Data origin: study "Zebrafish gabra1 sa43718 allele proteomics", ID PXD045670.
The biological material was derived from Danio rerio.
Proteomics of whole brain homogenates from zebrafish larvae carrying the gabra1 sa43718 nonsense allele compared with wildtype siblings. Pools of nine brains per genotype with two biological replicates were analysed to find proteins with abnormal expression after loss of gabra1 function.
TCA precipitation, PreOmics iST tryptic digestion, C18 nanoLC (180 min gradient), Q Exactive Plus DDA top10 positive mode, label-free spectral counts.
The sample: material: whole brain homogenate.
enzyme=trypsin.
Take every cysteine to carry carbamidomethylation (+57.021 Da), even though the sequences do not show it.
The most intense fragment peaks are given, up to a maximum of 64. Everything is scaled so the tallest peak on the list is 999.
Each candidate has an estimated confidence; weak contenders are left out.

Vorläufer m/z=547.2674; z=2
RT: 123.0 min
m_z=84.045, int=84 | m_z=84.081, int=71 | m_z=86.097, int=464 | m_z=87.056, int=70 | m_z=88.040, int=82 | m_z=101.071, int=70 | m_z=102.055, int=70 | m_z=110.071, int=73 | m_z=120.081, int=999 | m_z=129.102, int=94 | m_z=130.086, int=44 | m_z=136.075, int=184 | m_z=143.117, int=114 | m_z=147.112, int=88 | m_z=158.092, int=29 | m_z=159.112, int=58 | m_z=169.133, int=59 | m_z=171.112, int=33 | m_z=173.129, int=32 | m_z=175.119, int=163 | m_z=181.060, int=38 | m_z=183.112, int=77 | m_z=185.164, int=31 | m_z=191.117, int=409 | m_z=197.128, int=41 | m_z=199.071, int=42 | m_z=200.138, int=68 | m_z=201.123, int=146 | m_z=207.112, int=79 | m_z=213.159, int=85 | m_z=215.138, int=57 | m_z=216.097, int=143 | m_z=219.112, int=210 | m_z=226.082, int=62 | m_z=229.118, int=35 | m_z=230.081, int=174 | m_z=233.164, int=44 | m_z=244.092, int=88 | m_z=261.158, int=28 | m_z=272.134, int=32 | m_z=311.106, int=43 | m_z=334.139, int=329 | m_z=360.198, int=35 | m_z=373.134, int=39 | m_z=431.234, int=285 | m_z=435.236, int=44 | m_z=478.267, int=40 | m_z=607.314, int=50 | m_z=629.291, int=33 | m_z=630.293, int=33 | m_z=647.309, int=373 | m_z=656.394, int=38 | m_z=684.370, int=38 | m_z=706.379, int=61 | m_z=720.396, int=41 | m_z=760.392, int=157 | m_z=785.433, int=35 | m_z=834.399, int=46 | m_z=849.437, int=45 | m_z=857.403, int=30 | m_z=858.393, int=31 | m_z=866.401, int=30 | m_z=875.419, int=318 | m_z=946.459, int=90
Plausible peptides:
1. FADLTDAANR (prob. 99%)
PTMs: none
Monoisotopic mass: 1092.5200 Da
Precursor mass error: +0.2 ppm
Share of listed intensity explained: 62%
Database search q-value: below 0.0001
Protein match: Glial fibrillary acidic protein (gfap, Q58EE9)
Residues: 273-282
Taxon: Danio rerio
Precursor neutral mass: 1092.520 Da
Residues the ladder does not order: T5-D6, A8-N9
Assignments: 86.097 is imm. L/I; 87.056 is imm. N; 88.040 is imm. D; 120.081 is imm. F; 158.092 is y1-NH3; 175.119 is y1; 191.117 is a2; 197.128 is internal LT-H2O; 201.123 is internal DL-CO; 215.138 is internal LT; 219.112 is b2; 229.118 is internal DL; 272.134 is y2-NH3; 334.139 is b3; 360.198 is y3; 431.234 is y4; 647.309 is y6; 760.392 is y7; 857.403 is y8-H2O; 858.393 is y8-NH3; 875.419 is y8; 946.459 is y9